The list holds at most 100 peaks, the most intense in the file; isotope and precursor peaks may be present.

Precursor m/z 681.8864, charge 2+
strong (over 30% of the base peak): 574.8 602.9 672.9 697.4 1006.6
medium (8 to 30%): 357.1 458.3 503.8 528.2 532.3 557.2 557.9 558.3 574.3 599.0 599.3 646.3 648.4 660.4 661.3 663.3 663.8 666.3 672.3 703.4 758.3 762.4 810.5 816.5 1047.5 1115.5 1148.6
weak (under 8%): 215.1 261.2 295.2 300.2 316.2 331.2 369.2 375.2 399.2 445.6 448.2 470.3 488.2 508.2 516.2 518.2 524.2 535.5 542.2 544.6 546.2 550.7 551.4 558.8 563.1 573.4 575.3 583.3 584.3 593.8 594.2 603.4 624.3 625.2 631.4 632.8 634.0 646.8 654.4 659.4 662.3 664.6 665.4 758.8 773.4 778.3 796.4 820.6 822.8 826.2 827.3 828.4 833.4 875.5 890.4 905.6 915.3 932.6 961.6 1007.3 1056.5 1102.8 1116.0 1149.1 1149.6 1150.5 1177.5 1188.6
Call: SAPTPVLPAAPSVR [probable, 90%]
Modified residues: none; Elemental formula: C61H103N17O18; Calculated monoisotopic mass: 1361.7667 Da; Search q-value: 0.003; Measured neutral mass: 1361.758 Da
Explained peaks:
mz,ion
458.3,y4
697.4,y7
810.5,y8
1006.6,y10
503.8,y10++
602.9,y12++
357.1,b4
666.3,b7
905.6,b10
1188.6,b13
583.3,y6-NH3
648.4,b7-H2O
816.5,b9-H2O
672.9,prec-H2O++

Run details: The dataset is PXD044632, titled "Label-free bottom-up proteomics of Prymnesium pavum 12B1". The analysed material came from Prymnesium parvum. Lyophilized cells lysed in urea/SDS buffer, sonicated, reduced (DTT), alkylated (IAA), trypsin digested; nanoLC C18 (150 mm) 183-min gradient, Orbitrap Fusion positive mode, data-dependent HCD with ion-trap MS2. Conditions of this sample: strain: 12B1; material: lyophilized cell pellet; extract: tryptic peptides (urea/SDS lysate). The proteins were cleaved with trypsin. The spectra come from Orbitrap Fusion, and fragmentation was by CID. Fragments were measured at unit resolution, so match them within 0.5 m/z.